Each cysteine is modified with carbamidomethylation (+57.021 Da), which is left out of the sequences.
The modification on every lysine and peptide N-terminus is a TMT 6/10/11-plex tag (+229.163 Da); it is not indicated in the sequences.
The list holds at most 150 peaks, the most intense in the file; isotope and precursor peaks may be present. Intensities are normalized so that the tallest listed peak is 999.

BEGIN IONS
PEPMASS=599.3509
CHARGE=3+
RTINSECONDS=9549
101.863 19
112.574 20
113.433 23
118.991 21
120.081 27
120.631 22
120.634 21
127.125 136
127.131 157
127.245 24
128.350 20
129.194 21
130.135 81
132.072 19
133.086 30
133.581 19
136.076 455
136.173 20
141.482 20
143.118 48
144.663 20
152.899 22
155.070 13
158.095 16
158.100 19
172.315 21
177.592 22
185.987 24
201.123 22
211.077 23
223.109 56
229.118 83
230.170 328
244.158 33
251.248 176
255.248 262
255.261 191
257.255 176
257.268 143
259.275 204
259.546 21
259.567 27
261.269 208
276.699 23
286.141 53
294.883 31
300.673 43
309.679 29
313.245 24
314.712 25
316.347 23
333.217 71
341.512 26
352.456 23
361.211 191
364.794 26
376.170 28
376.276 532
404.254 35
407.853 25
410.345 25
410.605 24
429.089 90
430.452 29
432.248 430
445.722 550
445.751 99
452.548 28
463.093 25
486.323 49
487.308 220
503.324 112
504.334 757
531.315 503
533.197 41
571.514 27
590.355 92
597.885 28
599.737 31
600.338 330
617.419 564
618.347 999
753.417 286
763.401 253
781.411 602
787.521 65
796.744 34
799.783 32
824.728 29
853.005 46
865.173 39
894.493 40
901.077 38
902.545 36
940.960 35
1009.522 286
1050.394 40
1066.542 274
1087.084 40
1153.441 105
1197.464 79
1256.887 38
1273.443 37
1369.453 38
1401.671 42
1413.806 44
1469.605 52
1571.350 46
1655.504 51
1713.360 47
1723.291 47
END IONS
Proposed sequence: MAVSYIDGILQK
Assignment confidence: near certain
Alternative assignments: n/a
Chemical formula: C76[13C]8H140N16[15N]2O22S
Explained intensity: 63%
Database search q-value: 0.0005
Labelled peaks:
b4	618.347
y2	504.334
b5	781.411
y3	617.419
y1	376.276
b3	531.315
immonium Y	136.076
b2	432.248
whole tag	230.170
a5	753.417
b7	1009.522
b8	1066.542
b5-H2O	763.401
y2-NH3	487.308
b1	361.211
reporter	127.131
reporter	127.125
a3	503.324
a4	590.355
internal ID	229.118
reporter	130.135
a1	333.217
y5	787.521
internal IDG	286.141
y2-H2O	486.323
b6	894.493
y6	902.545
a2	404.254
y2-NH3++	244.158
internal ID-CO	201.123

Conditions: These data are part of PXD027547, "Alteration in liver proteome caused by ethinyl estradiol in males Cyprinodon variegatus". This sample is of Cyprinodon variegatus origin. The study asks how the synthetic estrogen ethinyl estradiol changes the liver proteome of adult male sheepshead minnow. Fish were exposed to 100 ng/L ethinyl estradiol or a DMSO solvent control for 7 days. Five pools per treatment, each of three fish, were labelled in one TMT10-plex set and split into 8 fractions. The sample: run type: fraction series; material: liver; sex: male; TMT mix: 5 ethinyl estradiol 100 ng/L pools and 5 solvent control (DMSO) pools; time: 7 days exposure. Digestion enzyme: trypsin. The instrument used was LTQ Orbitrap Elite.